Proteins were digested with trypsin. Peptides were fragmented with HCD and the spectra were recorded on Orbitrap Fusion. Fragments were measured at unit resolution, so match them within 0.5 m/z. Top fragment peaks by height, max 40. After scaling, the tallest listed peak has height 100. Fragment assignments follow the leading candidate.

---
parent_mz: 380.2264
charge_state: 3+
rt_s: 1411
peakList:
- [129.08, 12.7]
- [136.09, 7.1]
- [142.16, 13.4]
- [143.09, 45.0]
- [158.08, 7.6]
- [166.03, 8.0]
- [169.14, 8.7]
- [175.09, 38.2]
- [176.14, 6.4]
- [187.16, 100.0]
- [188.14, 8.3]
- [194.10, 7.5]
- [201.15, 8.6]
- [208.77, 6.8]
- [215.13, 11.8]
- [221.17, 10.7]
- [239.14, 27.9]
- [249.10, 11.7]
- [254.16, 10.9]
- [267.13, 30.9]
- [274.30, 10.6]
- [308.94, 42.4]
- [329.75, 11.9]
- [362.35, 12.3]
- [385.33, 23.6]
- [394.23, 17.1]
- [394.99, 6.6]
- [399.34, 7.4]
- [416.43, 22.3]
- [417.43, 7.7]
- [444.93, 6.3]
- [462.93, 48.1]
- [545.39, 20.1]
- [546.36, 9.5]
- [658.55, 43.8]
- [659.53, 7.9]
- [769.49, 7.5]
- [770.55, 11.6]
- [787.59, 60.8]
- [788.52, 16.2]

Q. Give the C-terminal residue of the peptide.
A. The residue is arginine (R).

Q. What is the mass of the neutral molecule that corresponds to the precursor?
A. Computed: 1137.657 Da. Method: (m/z − 1.00728) × 3.

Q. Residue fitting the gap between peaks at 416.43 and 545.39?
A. The observed gap, 128.96, agrees with the residue mass of glutamate (E), 129.04.

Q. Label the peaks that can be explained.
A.
175.09	y1
274.30	y2
416.43	y3
208.77	y3^2
545.39	y4
658.55	y5
329.75	y5^2
787.59	y6
394.23	y6^2
462.93	y7^2
308.94	y7^3
215.13	b2
362.35	b6^2
399.34	y3-NH3
769.49	y6-H2O
770.55	y6-NH3
385.33	y6-H2O^2
187.16	a2
417.43	y3 iso1
546.36	y4 iso1
659.53	y5 iso1
788.52	y6 iso1

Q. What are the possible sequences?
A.
1) TIHELEK(+14.02)VR | highly likely, 90%

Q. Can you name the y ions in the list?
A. y1, y2, y3, y4, y5, y6 and y7.

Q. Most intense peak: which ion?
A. The signal at m/z 187.16 corresponds to a2, namely the first 2 residues (TI), charge 1+, minus CO.

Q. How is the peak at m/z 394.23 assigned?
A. Ion: y6^2. m/z: 394.23. Corresponds to the last 6 residues (ELEKVR), charge 2+.

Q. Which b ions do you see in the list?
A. b2 and b6.